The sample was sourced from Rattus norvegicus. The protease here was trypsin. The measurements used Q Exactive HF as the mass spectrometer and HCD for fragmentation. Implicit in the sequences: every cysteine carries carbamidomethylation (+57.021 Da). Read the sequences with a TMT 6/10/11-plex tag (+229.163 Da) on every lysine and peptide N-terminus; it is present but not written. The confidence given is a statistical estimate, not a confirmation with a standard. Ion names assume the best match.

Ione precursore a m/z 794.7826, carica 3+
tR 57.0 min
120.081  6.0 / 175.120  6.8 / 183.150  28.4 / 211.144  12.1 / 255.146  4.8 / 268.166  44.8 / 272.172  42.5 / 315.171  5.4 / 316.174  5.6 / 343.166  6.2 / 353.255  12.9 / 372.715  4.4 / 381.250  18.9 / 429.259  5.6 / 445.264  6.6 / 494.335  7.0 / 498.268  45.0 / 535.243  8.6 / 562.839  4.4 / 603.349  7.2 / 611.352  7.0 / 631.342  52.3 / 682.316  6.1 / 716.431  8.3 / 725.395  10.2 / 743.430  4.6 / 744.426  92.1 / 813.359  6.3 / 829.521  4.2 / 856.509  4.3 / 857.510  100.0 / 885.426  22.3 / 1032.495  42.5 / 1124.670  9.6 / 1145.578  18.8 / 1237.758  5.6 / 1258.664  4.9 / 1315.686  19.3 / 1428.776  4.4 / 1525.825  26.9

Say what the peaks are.
120.081 -> immonium F | 175.120 -> y1 | 183.150 -> IP-CO internal | 211.144 -> IP internal | 255.146 -> y2-NH3 | 268.166 -> PIG internal | 272.172 -> y2 | 381.250 -> IPIG internal | 445.264 -> b3 | 494.335 -> PIGLL internal | 498.268 -> y4 | 603.349 -> a4 | 611.352 -> y5 | 631.342 -> b4 | 716.431 -> a5 | 725.395 -> y6 | 744.426 -> b5 | 829.521 -> a6 | 857.510 -> b6 | 885.426 -> y7 | 1032.495 -> y8 | 1124.670 -> b9 | 1145.578 -> y9 | 1237.758 -> b10 | 1258.664 -> y10 | 1315.686 -> y11 | 1428.776 -> y12 | 1525.825 -> y13

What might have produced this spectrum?
SAGWIIPIGLLFCNLPEPR
Posterior probability: 0.99
Other candidates: none close

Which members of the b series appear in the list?
b3, b4, b5, b6, b9 and b10.